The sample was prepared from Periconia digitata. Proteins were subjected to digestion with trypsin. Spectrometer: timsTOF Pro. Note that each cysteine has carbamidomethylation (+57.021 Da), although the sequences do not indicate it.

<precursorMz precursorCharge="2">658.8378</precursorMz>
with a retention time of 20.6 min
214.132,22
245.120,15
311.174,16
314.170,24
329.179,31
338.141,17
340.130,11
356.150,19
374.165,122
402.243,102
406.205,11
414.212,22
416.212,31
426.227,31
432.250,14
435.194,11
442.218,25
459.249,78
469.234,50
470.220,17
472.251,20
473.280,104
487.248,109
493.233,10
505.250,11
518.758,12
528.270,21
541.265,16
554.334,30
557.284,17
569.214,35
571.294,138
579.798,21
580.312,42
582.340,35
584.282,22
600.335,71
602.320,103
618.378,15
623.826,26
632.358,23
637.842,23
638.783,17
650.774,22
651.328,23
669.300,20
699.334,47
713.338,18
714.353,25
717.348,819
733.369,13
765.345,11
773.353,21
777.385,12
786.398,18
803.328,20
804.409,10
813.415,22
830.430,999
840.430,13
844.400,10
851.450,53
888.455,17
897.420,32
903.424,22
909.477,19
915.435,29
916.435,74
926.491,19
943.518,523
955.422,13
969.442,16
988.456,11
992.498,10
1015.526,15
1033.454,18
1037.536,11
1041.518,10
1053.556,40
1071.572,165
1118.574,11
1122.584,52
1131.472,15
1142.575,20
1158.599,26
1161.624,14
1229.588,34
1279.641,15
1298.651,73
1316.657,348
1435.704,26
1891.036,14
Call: ASSQLIDEAVQR
How sure: almost certain
Modified residues: none
Precursor mass error: -9.2 ppm
Backbone bonds with an ion: 8 of 11
From protein: Importin N-terminal domain-containing protein (PDIGIT_LOCUS11834, A0A9W4UM42)
Precursor neutral mass: 1315.661 Da
Peaks accounted for: 329.179: internal SQL, 356.150: b(4)-H2O, 374.165: b(4), 402.243: y(3), 416.212: internal SSQL, 469.234: b(5)-H2O, 470.220: b(5)-NH3, 473.280: y(4), 487.248: b(5), 571.294: y(10)-NH3++, 600.335: b(6), 602.320: y(5), 699.334: y(6)-H2O, 717.348: y(6), 830.430: y(7), 844.400: b(8), 897.420: b(9)-H2O, 915.435: b(9), 926.491: y(8)-NH3, 943.518: y(8), 1053.556: y(9)-H2O, 1071.572: y(9), 1158.599: y(10)